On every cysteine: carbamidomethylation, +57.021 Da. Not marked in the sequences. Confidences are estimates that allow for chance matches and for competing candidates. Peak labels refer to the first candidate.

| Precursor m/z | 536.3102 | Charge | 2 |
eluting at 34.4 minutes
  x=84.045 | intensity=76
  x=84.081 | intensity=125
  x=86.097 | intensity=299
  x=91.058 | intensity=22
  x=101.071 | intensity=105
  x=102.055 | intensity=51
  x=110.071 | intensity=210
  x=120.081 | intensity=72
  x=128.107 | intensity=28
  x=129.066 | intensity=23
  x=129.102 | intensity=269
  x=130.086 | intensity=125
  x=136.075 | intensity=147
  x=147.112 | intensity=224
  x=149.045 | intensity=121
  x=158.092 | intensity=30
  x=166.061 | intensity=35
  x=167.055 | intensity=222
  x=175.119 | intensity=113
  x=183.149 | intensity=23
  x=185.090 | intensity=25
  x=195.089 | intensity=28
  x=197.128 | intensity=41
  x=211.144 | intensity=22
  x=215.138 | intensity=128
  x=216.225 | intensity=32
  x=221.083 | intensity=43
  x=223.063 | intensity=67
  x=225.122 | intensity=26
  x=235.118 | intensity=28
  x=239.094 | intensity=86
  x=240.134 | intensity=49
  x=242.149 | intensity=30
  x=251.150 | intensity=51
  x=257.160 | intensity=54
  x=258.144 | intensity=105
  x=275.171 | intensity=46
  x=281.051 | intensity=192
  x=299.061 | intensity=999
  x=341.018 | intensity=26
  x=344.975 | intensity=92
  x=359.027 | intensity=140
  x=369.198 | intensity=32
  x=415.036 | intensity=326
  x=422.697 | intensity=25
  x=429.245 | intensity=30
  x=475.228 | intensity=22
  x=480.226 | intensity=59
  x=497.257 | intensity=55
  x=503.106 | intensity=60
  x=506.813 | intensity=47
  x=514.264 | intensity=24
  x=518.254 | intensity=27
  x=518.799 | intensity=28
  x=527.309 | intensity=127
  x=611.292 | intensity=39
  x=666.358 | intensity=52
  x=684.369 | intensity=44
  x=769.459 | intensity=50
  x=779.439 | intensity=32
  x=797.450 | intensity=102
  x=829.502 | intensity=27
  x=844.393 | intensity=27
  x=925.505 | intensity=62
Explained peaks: y1 at 147.11 | y2 at 275.17 | y7 at 829.50 | b4 at 514.26 | b6 at 684.37 | b7 at 797.45 | b8 at 925.51 | y1-H2O at 129.10 | y1-NH3 at 130.09 | y2-H2O at 257.16 | y2-NH3 at 258.14 | b2-H2O at 225.12 | b6-H2O at 666.36 | b7-H2O at 779.44 | a1 at 102.06 | a2 at 215.14 | a7 at 769.46 | p-H2O²⁺ at 527.31 | immonium E-H2O at 84.05 | immonium K-NH3 at 84.08 | immonium L/I at 86.10 | immonium Q at 101.07
Best candidate: EIDRLGIQK 99%
Molecular formula: C46H82N14O15; Calculated monoisotopic mass: 1070.6084 Da; Mass error: -2.4 ppm; Intensity explained: 36%; Organism: Mus musculus

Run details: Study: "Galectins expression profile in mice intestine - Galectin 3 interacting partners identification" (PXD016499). The sample was obtained from Mus musculus. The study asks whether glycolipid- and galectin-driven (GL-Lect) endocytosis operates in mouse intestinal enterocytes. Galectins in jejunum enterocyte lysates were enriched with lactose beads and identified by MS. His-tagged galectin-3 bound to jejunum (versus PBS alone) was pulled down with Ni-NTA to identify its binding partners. The sample: strain: C57BL/6; material: jejunum enterocytes. Digestion of the proteins employed trypsin. Peptides were fragmented with HCD.